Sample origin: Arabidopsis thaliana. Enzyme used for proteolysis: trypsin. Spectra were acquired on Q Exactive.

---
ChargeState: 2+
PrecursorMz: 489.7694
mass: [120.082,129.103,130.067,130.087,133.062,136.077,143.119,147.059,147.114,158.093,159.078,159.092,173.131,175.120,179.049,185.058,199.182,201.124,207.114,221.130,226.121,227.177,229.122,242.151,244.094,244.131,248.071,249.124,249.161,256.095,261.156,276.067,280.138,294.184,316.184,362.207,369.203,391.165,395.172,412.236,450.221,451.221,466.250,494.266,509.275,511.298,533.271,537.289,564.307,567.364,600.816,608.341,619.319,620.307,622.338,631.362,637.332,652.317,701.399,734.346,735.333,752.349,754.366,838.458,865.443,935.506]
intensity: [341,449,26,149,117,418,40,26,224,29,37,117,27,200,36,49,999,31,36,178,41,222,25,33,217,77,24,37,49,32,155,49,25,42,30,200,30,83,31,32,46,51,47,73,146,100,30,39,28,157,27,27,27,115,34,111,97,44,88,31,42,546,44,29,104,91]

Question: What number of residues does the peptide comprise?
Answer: A total of 8 residues.

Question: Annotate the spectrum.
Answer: {"a2": 199.182, "y6": 752.349, "y1-H2O": 129.103, "immonium F": 120.082, "y1": 147.114, "b2": 227.177, "internal-DQ": 244.094, "y3": 362.207, "internal-FT-CO": 221.130, "y2": 261.156, "y1-NH3": 130.087, "y4": 509.275, "y5-NH3": 620.307, "y7": 865.443, "y5": 637.332, "internal-DQF": 391.165, "y2-NH3": 244.131, "y6-NH3": 735.333, "internal-FT": 249.124, "y6-H2O": 734.346, "y5-H2O": 619.319}

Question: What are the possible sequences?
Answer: LIDQFTNK
Estimated probability: 99%
Not ruled out: none

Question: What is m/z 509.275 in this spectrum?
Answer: The ion y4 gives the peak at m/z 509.275; it corresponds to the last 4 residues (FTNK), charge 1+.

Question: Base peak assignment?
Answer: Ion: a2. m/z: 199.182. Corresponds to the first 2 residues (LI), charge 1+, minus CO.